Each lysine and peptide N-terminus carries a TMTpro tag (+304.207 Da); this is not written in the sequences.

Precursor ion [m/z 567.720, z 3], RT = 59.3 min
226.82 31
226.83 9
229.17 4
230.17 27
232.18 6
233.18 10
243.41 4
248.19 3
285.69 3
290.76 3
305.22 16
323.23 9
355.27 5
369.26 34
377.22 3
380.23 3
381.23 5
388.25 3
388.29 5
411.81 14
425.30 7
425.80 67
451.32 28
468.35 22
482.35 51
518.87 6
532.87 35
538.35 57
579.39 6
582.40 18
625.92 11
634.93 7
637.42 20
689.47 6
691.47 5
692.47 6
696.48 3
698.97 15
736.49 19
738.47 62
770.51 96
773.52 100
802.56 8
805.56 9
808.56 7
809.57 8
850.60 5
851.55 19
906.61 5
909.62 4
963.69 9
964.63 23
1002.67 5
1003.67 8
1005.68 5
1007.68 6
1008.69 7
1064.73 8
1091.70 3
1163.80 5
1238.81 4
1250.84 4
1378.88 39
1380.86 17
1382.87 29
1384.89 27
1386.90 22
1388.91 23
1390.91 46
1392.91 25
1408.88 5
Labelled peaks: 425.80: b2++, 738.47: y4, 538.35: y2, 482.35: b3++, 532.87: b4++, 369.26: b1++, 451.32: y1, 964.63: y6, 637.42: y3, 851.55: y5, 582.40: b5++, 305.22: intact tag, 625.92: b6++, 963.69: b3, 1064.73: b4, 1163.80: b5, 850.60: b2, 1250.84: b6
Leading candidate: KLITVSK (0.99)
Mods: only the fixed ones | Formula: C60[13C]21H144N12[15N]6O19 | Monoisotopic mass: 1700.1382 Da | Backbone bonds with an ion: 6 of 6 | Source protein: CBS domain-containing protein (Bd3203, Q6MIF6) | Location: 12-18 | Measured neutral mass: 1700.138 Da | Order taken from the database: none

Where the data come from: organism=Bdellovibrio bacteriovorus HD100. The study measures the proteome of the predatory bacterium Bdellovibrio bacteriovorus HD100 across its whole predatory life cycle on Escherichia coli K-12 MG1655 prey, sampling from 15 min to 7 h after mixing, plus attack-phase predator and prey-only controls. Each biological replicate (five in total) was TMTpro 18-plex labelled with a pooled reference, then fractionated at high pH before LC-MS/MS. Experimental condition: strain: HD100 and K-12 MG1655; material: cell pellet; genotype: wild type; medium: Ca/HEPES buffer. The peptides come from proteins digested with trypsin. Analysis was carried out on Orbitrap Fusion Lumos.